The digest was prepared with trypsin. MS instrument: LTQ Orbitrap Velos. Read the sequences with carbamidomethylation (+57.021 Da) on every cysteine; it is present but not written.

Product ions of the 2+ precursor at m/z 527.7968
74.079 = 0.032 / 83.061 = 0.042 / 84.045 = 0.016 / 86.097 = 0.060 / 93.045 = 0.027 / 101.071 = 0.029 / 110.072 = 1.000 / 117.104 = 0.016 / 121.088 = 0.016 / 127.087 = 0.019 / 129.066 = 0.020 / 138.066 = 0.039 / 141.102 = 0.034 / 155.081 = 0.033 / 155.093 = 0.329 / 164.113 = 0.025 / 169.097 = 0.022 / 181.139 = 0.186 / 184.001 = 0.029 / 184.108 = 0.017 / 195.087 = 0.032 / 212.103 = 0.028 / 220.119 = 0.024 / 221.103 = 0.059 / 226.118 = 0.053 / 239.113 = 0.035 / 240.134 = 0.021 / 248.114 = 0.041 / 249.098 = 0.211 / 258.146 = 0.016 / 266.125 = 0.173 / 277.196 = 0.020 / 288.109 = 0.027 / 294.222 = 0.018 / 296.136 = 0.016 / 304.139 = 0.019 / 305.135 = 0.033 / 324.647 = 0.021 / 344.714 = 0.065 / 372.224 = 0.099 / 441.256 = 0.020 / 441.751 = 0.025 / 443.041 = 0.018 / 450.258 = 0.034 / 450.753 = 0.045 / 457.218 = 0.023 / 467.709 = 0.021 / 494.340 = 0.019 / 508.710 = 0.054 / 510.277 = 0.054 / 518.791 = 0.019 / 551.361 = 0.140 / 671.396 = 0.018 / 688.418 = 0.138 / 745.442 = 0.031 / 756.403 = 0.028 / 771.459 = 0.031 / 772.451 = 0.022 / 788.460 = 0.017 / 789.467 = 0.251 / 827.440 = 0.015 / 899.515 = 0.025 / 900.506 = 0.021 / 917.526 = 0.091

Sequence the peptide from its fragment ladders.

Precursor at m/z 527.7968 and 2+, hence neutral mass 1053.579 Da.

y ladder, starting at 19.018 for water plus a proton, read from the C-terminus:
y1 181.139: +162.121 = R(+6.02)
y2 294.222: +113.083 = L/I
y4 494.340: +200.118 = a gap that fits L/I + S, or T + V (order open)
y5 551.361: +57.021 = G
y6 688.418: +137.057 = H
y7 789.467: +101.049 = T
y8 917.526: +128.059 = Q
From the last y ion to the intact peptide (MH+): 137.06 = H

Result: HQTHG(200.118 Da)LR[Label:13C(6)], incomplete where a mass is shown. L is written for L/I.

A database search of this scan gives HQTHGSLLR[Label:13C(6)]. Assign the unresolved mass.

The gap of 200.118 is SL, calculated 200.116.
Total: 1053.578 Da calculated, 1053.579 Da from the precursor.

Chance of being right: 99%
Annotated peaks: 110.07 immonium H, 789.47 y7+, 249.10 b2-NH3+, 181.14 y1+, 266.13 b2+, 551.36 y5+, 688.42 y6+, 917.53 y8+, 344.71 y6++, 86.10 immonium L/I, 221.10 internal TH-H2O, 450.75 y8-NH3++, 248.11 b2-H2O+, 239.11 internal TH, 450.26 y8-H2O++, 195.09 internal HG, 771.46 y7-H2O+, 101.07 immonium Q, 899.52 y8-H2O+, 164.11 y1-NH3+, 900.51 y8-NH3+, 324.65 b6++, 240.13 internal GSL-H2O, 277.20 y2-NH3+, 518.79 precursor-H2O++, 494.34 y4+, 294.22 y2+, 671.40 y6-NH3+, 84.05 immonium Q-NH3, 258.15 internal GSL, 296.14 internal THG